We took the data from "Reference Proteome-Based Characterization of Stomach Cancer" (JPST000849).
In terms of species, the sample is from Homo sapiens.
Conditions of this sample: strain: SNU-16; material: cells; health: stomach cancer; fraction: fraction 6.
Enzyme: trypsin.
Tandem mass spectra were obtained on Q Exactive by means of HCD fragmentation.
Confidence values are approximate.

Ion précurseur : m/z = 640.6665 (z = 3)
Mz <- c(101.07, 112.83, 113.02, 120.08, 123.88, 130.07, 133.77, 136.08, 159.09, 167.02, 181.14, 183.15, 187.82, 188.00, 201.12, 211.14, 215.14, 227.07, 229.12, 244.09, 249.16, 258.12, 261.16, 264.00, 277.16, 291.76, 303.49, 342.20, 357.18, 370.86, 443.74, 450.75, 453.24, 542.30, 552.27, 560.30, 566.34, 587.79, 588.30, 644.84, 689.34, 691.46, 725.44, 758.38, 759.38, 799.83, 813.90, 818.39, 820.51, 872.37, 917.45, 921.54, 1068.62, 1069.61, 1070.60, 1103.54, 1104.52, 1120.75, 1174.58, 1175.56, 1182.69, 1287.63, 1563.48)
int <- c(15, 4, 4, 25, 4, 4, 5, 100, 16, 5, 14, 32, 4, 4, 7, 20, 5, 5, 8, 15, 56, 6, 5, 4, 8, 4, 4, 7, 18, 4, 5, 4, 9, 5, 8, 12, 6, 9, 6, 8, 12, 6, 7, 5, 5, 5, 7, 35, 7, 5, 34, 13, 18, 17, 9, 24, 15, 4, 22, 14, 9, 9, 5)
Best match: YLQDLLAWVEENQHR[Label:13C(6)]
Confidence in the match: 0.99
Could also be: n/a
Modified residues: a heavy SILAC label on R15 | Precursor error: +7.5 ppm | Intensity explained: 58% | Bond coverage: 10 of 14 | From protein: Plectin (PLEC, Q15149) | Protein positions: 661-675
Marked peaks:
101.07	imm. Q
136.08	imm. Y
159.09	imm. W
181.14	y(1)
201.12	int DL-CO
229.12	int DL
244.09	int QD
249.16	a(2)
258.12	int AW
277.16	b(2)
342.20	int DLL
357.18	int LQD
552.27	y(8)++
560.30	y(4)
587.79	y(9)++
689.34	y(5)
758.38	y(12)++
813.90	y(13)-NH3++
818.39	y(6)
917.45	y(7)
1103.54	y(8)
1174.58	y(9)
1287.63	y(10)